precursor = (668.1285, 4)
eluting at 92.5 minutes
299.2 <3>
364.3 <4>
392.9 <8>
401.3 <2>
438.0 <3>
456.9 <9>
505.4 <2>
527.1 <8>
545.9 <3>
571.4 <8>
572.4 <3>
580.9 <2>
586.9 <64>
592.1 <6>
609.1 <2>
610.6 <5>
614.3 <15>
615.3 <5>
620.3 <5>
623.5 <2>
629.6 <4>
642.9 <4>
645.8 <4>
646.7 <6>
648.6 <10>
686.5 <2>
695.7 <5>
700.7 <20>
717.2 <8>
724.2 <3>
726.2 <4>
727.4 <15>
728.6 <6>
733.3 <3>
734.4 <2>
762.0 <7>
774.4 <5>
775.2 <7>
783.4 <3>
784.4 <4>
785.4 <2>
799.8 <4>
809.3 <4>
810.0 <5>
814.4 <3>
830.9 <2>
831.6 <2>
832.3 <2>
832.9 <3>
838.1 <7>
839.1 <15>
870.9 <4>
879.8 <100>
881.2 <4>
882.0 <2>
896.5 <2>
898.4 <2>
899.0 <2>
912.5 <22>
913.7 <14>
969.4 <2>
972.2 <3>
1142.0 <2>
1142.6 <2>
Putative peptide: (+229.16)-VVN(+0.98)ALGQPIDGK(+229.16)GDIITDQTR (85%)
Formula: C110[13C]8H199N29[15N]2O38; Precursor mass error: +1.8 ppm; Bond coverage: 8 of 20; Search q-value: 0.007
Fragment annotation:
- b7²⁺, 456.9
- y14³⁺, 586.9
- b4, 614.3
- b4 iso1, 615.3
- y5, 620.3
- b5, 727.4
- b5 iso1, 728.6
- y6, 733.3
- y6 iso1, 734.4
- y12²⁺, 774.4
- b6, 784.4
- b6 iso1, 785.4
- y13²⁺, 830.9
- y14²⁺, 879.8
- b7 or b14²⁺, 912.5
- y16²⁺, 972.2

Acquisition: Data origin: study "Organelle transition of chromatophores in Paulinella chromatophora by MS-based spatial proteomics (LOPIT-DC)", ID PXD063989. Organism(s): Paulinella chromatophora. Bead-beating lysis, differential centrifugation into 10 fractions plus lysate; protein aggregation capture with trypsin digestion; TMT 11-plex labelling and pooling; 8 peptide fractions by BioSPE PepFrac tips; Orbitrap Fusion Lumos. Conditions of this sample: material: cells; channels: 10 differential centrifugation fractions plus whole cell lysate. The enzyme used for digestion was trypsin. Fragment spectra were generated by CID and measured on Orbitrap Fusion Lumos. Low-resolution MS/MS; allow 0.5 m/z on fragment masses.